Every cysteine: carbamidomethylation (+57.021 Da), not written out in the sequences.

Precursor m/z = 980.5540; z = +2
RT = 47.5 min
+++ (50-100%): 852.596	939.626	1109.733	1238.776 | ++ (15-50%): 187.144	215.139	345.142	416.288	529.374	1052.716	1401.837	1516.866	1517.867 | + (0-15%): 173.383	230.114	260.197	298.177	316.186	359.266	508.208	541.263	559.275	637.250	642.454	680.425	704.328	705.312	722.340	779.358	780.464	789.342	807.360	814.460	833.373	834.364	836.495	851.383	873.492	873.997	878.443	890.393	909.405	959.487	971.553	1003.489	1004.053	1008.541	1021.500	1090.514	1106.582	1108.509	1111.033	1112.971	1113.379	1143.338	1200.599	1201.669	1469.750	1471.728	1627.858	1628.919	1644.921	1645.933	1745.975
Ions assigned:
* 187.144 = a2
* 215.139 = b2
* 230.114 = TQ internal
* 260.197 = y2
* 298.177 = b3-18
* 316.186 = b3
* 345.142 = TQD internal
* 359.266 = y3
* 416.288 = y4
* 508.208 = TQDY internal
* 529.374 = y5
* 541.263 = b5-18
* 559.275 = b5
* 642.454 = y6
* 704.328 = b6-18
* 705.312 = b6-17
* 722.340 = b6
* 814.460 = y15-17^2
* 833.373 = b7-18
* 834.364 = b7-17
* 851.383 = b7
* 852.596 = y8
* 873.492 = y16^2
* 873.997 = y16^2 isotope
* 890.393 = b8-18
* 939.626 = y9
* 971.553 = precursor-18^2
* 1003.489 = b9-18
* 1021.500 = b9
* 1052.716 = y10
* 1090.514 = b10-18
* 1108.509 = b10
* 1109.733 = y11
* 1238.776 = y12
* 1401.837 = y13
* 1516.866 = y14
* 1517.867 = y14 isotope
* 1644.921 = y15
* 1645.933 = y15 isotope
* 1745.975 = y16
Possible peptides: {"TITQDYQ(deam)GLSPLLIGVLK": "99%"}
Modifications: deamidation on Q7; Monoisotopic mass: 1959.0928 Da; Intensity explained: 84%; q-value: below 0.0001; Source protein: Hypoxanthine phosphoribosyltransferase (hpt, A0A0D8FUN1); Residues: 30-47; Observed mass: 1959.093 Da; Stretches of unproven order: T1-I2, P11-L12, L17-K18

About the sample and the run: Sample origin: Ferrimicrobium acidiphilum DSM 19497. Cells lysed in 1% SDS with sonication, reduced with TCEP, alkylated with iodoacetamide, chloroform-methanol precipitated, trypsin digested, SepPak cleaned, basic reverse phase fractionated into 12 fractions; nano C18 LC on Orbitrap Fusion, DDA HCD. Recorded for this sample: strain: DSM 19497; material: cells. Protein digestion was performed with trypsin. Fragmentation by HCD; spectra measured on Orbitrap Fusion.